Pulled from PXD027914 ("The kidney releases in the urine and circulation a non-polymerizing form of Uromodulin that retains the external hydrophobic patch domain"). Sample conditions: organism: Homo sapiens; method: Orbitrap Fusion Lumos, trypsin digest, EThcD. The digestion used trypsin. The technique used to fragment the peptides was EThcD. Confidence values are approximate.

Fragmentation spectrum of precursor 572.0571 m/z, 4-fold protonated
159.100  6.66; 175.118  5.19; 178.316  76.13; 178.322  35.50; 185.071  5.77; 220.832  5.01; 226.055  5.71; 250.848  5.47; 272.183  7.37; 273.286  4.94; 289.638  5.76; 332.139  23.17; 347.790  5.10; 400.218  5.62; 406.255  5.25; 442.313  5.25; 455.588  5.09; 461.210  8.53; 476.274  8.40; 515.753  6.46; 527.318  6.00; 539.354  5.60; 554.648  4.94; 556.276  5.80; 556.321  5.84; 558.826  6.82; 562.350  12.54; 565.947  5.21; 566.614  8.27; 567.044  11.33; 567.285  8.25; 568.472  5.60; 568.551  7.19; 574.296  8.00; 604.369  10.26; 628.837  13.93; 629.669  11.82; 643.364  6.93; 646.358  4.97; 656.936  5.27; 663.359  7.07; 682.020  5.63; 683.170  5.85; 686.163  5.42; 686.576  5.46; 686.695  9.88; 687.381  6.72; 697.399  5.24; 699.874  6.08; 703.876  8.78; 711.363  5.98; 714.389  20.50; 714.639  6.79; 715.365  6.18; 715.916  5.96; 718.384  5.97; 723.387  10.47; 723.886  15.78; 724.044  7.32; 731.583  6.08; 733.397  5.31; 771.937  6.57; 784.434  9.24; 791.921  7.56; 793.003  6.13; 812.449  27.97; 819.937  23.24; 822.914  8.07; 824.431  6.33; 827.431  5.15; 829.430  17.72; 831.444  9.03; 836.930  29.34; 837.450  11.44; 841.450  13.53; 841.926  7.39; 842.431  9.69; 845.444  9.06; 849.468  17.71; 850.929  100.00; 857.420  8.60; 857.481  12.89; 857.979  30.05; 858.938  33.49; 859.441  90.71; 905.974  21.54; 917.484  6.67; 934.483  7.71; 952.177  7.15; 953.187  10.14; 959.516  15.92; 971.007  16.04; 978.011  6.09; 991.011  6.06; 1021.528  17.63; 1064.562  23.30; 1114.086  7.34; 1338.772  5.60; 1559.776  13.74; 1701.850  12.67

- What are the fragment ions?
  175.118 = y1 +R; 686.695 = y19+++; 159.100 = z1 +R; 272.183 = z2 +I; 476.274 = z4 +GF; 604.369 = z5 +K; 723.387 = z12++; 971.007 = z18++; 1021.528 = z19++ +T; 724.044 = z21+++ +GA; 400.218 = b5; 824.431 = b10; 784.434 = c9; 841.450 = c10 +G; 646.358 = c14++; 703.876 = c15++ +D; 841.926 = c17++ +FE; 905.974 = c18++ +K; 934.483 = c19++ +G; 1064.562 = c21++ +FI; 628.837 = b14-H2O++; 723.886 = z12++ iso1; 842.431 = c17++ iso1

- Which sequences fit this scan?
  VGATAPQAAGVIHTDFEKGFIR
Est. probability: 99%
Runners-up: none

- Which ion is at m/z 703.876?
  For m/z 703.876, the assignment is c15++: the first 15 residues (VGATAPQAAGVIHTD), charge 2+.